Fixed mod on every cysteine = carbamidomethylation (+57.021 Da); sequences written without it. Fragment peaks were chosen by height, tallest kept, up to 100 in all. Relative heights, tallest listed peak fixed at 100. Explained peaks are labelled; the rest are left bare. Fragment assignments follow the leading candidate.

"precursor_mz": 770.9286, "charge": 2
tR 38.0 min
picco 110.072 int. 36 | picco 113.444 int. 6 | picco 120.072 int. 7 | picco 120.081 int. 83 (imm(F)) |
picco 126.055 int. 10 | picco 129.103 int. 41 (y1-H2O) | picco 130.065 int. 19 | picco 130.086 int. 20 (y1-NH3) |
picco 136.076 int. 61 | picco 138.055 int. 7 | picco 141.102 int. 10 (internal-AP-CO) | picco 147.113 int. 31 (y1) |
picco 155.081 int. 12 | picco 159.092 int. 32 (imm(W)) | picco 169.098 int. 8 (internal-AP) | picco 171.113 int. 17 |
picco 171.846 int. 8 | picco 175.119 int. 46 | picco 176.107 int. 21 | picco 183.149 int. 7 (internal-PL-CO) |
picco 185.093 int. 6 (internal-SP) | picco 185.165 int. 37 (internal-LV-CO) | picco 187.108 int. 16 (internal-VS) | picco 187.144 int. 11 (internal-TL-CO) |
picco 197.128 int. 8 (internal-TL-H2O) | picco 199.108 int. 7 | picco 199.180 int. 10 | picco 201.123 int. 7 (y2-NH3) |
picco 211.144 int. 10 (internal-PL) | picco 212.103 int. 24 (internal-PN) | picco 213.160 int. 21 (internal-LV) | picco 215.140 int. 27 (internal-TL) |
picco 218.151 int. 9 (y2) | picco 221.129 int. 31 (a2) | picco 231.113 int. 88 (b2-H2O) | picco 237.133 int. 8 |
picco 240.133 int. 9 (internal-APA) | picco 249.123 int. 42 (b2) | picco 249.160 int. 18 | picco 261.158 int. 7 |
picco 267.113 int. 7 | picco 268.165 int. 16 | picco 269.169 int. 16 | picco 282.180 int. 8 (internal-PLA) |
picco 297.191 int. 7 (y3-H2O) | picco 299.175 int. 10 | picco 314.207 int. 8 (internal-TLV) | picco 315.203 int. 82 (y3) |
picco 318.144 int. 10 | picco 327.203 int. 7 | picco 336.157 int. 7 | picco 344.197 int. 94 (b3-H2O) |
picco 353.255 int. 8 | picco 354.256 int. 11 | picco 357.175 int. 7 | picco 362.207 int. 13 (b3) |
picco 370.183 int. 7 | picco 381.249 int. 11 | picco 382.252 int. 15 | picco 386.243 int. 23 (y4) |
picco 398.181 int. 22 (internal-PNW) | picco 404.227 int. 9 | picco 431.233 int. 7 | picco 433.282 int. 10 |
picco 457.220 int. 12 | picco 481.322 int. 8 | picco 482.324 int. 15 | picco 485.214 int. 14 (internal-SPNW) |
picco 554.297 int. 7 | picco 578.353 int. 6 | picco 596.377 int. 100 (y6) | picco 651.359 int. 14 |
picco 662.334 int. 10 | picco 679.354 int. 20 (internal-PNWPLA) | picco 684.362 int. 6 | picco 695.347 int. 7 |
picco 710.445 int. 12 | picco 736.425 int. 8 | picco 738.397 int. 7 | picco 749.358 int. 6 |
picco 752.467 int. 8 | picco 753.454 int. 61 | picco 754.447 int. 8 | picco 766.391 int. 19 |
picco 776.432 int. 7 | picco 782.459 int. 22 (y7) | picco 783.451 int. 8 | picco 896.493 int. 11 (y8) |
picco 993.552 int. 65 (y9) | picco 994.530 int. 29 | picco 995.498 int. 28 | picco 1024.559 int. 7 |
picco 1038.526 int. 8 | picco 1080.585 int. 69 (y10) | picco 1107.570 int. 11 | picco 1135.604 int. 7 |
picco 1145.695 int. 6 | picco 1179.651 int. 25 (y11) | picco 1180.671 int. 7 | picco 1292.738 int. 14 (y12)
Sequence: FTLVSPNWPLAPAK
Confidence: 99%
Elemental formula: C75H113N17O18
Calculated mass: 1539.8449 Da
Backbone bonds with an ion: 11 of 13
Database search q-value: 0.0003
Organism: Trichuris suis
Observed mass: 1539.843 Da
Stretches of unproven order: F1-T2, P9-L10

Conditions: The sample was taken from Trichuris suis. Cleaved with trypsin. Data were collected on Q Exactive.